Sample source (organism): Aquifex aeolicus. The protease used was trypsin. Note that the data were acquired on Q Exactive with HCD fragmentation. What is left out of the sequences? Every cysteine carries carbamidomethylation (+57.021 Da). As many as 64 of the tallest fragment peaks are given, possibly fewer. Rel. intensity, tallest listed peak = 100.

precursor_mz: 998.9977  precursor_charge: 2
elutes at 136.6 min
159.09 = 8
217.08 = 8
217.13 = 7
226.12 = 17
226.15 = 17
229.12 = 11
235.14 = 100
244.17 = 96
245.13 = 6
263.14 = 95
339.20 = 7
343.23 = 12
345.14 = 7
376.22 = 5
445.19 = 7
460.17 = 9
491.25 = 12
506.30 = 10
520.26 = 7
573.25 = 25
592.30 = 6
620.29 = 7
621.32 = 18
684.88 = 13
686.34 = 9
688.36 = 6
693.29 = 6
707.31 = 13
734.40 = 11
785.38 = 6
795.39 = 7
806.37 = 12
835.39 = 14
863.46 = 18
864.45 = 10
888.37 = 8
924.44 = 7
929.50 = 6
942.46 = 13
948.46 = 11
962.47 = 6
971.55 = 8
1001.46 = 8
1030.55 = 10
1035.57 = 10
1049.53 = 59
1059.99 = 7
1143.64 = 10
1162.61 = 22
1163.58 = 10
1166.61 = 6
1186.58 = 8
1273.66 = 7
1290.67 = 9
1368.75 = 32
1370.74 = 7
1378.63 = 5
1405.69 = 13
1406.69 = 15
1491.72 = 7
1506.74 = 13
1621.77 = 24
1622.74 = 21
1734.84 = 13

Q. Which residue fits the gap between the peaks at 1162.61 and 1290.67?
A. Gap of 128.06 observed, consistent with residue mass 128.06 for glutamine (Q).

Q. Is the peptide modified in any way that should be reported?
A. Nope.

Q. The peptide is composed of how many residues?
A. Residue count: 16.

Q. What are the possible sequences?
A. YVIDTDQIWEIDYVPK
Conf.: 0.99

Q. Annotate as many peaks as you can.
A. imm W at 159.09 | internal DT at 217.08 | y2-H2O at 226.15 | internal ID at 229.12 | a2 at 235.14 | y2 at 244.17 | b2-H2O at 245.13 | b2 at 263.14 | y3 at 343.23 | internal TDQ at 345.14 | b3 at 376.22 | internal IDTD at 445.19 | internal DTDQ at 460.17 | b4 at 491.25 | y4 at 506.30 | b5 at 592.30 | y5 at 621.32 | b6 at 707.31 | y6 at 734.40 | b7 at 835.39 | y7 at 863.46 | b8 at 948.46 | y8 at 1049.53 | y9 at 1162.61 | y10-NH3 at 1273.66 | y10 at 1290.67 | y11 at 1405.69 | y11+i at 1406.69 | b12 at 1491.72 | y12 at 1506.74 | y13 at 1621.77 | y14 at 1734.84